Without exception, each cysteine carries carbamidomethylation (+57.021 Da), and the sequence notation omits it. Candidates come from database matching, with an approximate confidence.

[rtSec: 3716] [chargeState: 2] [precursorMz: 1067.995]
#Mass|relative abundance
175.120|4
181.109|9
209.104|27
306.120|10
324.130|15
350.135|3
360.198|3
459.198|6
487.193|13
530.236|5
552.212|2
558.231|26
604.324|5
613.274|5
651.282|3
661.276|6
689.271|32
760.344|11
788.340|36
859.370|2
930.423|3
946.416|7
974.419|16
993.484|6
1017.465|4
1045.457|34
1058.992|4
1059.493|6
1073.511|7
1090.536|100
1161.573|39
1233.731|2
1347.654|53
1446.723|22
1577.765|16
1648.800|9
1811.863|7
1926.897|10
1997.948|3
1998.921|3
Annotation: 175.120 (y1 +R), 360.198 (y3 +AN), 604.324 (y5 +ML), 993.484 (y8 +PYE), 1090.536 (y9 +P), 1161.573 (y10 +A), 1347.654 (y11 +W), 1446.723 (y12 +V), 1577.765 (y13 +M), 1648.800 (y14 +A), 1811.863 (y15 +Y), 1926.897 (y16 +D), 209.104 (b2 +HA), 324.130 (b3 +D), 487.193 (b4 +Y), 558.231 (b5 +A), 689.271 (b6 +M), 788.340 (b7 +V), 974.419 (b8 +W), 1045.457 (b9 +A), 1073.511 (y9-NH3), 306.120 (b3-H2O), 181.109 (a2), 459.198 (a4), 530.236 (a5), 661.276 (a6), 760.344 (a7), 946.416 (a8), 1017.465 (a9), 1058.992 (precursor-H2O(2+)), 350.135 (int(ADY)), 1059.493 (precursor-H2O(2+) 13C)
Sequences that fit: {"HADYAMVWAPPYEMLANR": "secure, 99%"}
Modified residues: none
Chemical formula: C97H139N25O26S2
Calculated mass: 2133.9765 Da
Share of listed intensity explained: 96%
Bonds covered: 12 of 17
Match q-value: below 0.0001
Protein match: Glyoxylate/hydroxypyruvate reductase A (ghrA, Q7N571)
Position in protein: 38-55
Protein's organism: Photorhabdus laumondii
Precursor neutral mass: 2133.975 Da

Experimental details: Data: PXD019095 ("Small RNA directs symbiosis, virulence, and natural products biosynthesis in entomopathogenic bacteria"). The specimen is from Photorhabdus laumondii. Proteolysis was carried out with trypsin. Acquisition was done on Q Exactive.